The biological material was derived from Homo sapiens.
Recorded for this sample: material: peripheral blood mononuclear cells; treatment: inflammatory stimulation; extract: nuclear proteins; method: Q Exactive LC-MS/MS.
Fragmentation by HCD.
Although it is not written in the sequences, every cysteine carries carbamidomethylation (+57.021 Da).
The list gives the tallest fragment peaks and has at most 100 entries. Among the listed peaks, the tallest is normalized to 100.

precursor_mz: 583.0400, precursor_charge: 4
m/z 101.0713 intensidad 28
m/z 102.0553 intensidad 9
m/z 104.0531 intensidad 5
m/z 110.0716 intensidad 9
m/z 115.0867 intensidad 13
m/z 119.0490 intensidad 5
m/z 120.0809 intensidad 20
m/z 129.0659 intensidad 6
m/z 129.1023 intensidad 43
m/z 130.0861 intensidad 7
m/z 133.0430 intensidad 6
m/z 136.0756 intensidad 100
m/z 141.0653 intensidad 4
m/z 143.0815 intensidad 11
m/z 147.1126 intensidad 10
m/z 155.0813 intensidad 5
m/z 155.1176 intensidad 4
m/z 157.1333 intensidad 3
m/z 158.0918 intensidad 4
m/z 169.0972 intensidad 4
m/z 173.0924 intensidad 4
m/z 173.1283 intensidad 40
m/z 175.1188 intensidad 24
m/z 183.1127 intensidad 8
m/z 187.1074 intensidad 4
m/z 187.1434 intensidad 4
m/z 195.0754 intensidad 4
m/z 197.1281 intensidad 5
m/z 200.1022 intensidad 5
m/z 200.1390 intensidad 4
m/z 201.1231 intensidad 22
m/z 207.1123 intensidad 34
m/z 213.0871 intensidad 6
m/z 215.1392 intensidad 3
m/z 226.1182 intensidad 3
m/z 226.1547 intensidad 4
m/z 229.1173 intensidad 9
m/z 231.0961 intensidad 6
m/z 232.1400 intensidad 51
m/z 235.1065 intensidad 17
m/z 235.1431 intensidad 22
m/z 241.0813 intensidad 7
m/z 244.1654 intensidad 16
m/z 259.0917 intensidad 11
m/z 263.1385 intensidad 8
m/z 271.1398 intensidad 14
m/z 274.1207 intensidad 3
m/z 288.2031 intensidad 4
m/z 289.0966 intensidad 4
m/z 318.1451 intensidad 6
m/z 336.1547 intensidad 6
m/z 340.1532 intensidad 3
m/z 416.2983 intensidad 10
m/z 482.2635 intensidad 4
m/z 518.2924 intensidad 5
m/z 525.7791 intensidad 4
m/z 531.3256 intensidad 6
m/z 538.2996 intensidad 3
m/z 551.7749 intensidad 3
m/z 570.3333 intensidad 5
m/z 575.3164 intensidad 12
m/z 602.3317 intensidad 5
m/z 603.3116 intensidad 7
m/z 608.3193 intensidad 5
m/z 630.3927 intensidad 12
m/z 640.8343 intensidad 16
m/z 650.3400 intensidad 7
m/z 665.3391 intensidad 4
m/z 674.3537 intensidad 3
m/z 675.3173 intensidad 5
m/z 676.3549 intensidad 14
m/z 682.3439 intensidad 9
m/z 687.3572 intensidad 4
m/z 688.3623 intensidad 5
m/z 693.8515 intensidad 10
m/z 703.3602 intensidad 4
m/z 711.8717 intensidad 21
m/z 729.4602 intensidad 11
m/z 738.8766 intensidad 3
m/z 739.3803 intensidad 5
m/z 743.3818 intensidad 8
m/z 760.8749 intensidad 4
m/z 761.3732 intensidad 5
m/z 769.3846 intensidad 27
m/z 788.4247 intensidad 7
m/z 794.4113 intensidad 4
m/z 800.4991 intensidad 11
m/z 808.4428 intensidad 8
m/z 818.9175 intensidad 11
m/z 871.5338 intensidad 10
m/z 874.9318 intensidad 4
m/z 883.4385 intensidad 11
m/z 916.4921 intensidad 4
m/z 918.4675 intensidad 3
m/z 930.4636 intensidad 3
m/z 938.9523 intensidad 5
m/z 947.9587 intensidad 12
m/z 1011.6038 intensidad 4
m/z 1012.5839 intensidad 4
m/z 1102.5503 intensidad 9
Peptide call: YATVEEVDAAMNARPHKVDGR (0.99)
Elemental formula: C98H157N31O33S
Calculated mass: 2328.1281 Da
Mass error: +1.2 ppm
Bond coverage: 14 of 20
Assigned peaks:
Imm-Y	136.0756
y2	232.1400
TV-CO internal	173.1283
a2	207.1123
y14++	769.3846
y1	175.1188
TV internal	201.1231
y13++	711.8717
b2	235.1065
y11++	640.8343
y12++	676.3549
AA-CO internal	115.0867
y10++	575.3164
y17++	947.9587
EE internal	259.0917
y15++	818.9175
AA internal	143.0815
y16++	883.4385
Imm-E	102.0553
Imm-H	110.0716
VE internal	229.1173
y7	808.4428
TV-H2O internal	183.1127
EE-H2O internal	241.0813
b3	336.1547
b3-H2O	318.1451
EE-CO internal	231.0961
AT-H2O internal	155.0813
y17-H2O++	938.9523
Imm-M	104.0531
y9++	518.2924
y14-NH3++ isotope	761.3732
y14-NH3++	760.8749
AT internal	173.0924
y18+++	665.3391
y1-NH3	158.0918
y13-NH3++	703.3602
y16-NH3++	874.9318
AAM internal	274.1207